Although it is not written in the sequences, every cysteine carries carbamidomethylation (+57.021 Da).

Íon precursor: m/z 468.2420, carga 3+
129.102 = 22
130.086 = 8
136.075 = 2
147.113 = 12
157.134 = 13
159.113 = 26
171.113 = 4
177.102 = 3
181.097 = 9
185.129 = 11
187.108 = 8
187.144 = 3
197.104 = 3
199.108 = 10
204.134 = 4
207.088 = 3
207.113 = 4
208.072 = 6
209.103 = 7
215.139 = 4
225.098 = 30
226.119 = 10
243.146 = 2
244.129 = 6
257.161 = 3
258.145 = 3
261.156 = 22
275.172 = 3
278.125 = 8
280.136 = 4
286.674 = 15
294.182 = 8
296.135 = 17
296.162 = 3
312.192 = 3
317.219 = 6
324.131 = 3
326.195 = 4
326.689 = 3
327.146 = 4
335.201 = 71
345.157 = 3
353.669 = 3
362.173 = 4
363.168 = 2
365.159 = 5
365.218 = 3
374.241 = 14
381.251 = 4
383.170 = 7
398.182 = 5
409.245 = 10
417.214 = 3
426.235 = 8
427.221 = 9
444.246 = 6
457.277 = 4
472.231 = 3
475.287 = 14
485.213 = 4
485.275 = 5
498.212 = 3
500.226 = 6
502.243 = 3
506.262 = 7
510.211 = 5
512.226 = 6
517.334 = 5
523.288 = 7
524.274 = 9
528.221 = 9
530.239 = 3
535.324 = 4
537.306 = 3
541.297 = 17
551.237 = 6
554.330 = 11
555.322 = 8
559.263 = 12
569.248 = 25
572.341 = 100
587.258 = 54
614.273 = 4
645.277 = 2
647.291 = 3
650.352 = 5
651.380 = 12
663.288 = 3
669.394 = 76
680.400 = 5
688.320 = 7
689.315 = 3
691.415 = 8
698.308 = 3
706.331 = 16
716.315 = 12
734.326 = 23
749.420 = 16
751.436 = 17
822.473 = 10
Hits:
* SHASFGFPPTLNK (99%)
Molecular formula: C65H95N17O18
Error: +0.1 ppm
Matched intensity: 68%
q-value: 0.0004
Stretches of unproven order: S1-H2
What each peak is: 572.341 (y5); 669.394 (y6); 335.201 (y6²⁺); 587.258 (b6); 225.098 (b2); 569.248 (b6-H2O); 734.326 (b7); 261.156 (y2); 129.102 (y1-H2O); 296.135 (b3); 706.331 (a7); 286.674 (y5²⁺); 475.287 (y4); 374.241 (y3); 559.263 (a6); 716.315 (b7-H2O); 651.380 (y6-H2O); 147.113 (y1); 554.330 (y5-H2O); 409.245 (int. PPTL); 199.108 (int. PT); 181.097 (int. PT-H2O); 294.182 (int. PTL-H2O); 130.086 (y1-NH3); 278.125 (b3-H2O); 426.235 (int. PTLN); 209.103 (int. HA); 523.288 (int. PPTLN); 383.170 (b4); 512.226 (b5-H2O); 244.129 (y2-NH3); 365.159 (b4-H2O); 457.277 (y4-H2O); 171.113 (int. PT-CO); 326.195 (y6-H2O²⁺); 215.139 (int. TL); 296.162 (int. PPT); 312.192 (int. PTL); 187.144 (int. TL-CO); 530.239 (b5); 326.689 (y6-NH3²⁺); 502.243 (a5); 207.088 (b2-H2O); 197.104 (a2); 363.168 (int. ASFG); 243.146 (y2-H2O)

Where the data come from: Enzyme used for proteolysis: trypsin. Note that the data were acquired on LTQ Orbitrap Velos with HCD fragmentation.